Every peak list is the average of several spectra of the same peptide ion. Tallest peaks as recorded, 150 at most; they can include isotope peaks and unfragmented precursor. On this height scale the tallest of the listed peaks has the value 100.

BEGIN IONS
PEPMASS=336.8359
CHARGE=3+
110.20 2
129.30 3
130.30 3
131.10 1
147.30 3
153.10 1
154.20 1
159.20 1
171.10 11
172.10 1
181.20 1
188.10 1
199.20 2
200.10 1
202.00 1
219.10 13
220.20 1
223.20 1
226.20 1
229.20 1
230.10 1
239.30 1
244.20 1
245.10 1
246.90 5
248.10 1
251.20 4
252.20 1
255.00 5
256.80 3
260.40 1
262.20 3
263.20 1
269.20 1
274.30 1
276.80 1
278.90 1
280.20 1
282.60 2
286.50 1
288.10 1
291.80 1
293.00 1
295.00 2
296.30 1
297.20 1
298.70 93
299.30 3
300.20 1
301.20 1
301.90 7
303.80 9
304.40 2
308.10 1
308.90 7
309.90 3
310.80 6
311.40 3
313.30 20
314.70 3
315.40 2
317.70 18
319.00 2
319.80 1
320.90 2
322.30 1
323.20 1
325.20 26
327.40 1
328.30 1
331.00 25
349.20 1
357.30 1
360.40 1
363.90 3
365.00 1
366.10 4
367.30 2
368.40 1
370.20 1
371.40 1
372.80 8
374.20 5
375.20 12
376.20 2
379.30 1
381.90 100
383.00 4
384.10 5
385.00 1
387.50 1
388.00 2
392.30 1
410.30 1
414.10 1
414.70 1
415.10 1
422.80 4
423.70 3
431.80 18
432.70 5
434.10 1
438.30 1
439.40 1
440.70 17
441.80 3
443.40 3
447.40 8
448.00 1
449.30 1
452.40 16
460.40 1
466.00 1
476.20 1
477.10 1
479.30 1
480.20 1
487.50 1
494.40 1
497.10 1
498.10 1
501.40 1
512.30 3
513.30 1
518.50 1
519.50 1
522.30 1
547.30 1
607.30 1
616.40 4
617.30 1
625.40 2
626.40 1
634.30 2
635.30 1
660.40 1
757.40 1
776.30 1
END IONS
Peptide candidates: {"DMHIHLDK": "very strong"}
Mods: none
Formula: C43H69N13O13S
Calculated mass: 1007.4859 Da
Intensity explained: 59%
Backbone bonds with an ion: 7 of 7
Residues whose order the peaks leave open: none
Matched peaks: a2 219.10 | b2 246.90 | y4++ 256.80 | y2 262.20 | y7+++ 298.70 | y5++ 313.30 | b5++ 317.70 | p-H2O+++ 331.00 | b3-H2O 366.10 | b3-H2O isotope 367.30 | b6++ 374.20 | y3 375.20 | y3 isotope 376.20 | y6++ 381.90 | b3 384.10 | b3 isotope 385.00 | b7++ 431.80 | y7++ 447.40 | y4 512.30 | y4 isotope 513.30 | b5 634.30 | b5 isotope 635.30

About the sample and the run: Derived from Escherichia coli. MS/MS fragmentation: CID. MS2 resolution: low (0.5 m/z tolerance).